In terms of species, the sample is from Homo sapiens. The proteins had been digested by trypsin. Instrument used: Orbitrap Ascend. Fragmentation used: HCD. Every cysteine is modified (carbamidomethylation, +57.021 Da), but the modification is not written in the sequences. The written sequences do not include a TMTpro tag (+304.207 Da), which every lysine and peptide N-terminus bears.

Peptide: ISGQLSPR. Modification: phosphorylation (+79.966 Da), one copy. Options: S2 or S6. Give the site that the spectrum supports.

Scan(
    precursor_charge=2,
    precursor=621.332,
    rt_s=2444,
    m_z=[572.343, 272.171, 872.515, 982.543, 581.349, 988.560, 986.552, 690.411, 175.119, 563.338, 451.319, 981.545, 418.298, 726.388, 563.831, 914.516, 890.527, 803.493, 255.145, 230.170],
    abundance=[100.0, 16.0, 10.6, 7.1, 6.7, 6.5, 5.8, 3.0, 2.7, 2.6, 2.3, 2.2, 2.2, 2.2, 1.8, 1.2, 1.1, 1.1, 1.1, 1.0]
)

Compatible with b4 at 690.411 and b5 at 803.493: S6. Not compatible: S2. The modification lies on S6, hence ISGQLS[Phospho]PR.

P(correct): 0.99
Peak labels: 175.119 (y1) | 272.171 (y2) | 418.298 (b1) | 690.411 (b4) | 803.493 (b5) | 255.145 (y2-NH3) | 726.388 (y7-H3PO4) | 872.515 (b6-H3PO4) | 572.343 (precursor-H3PO4 2+)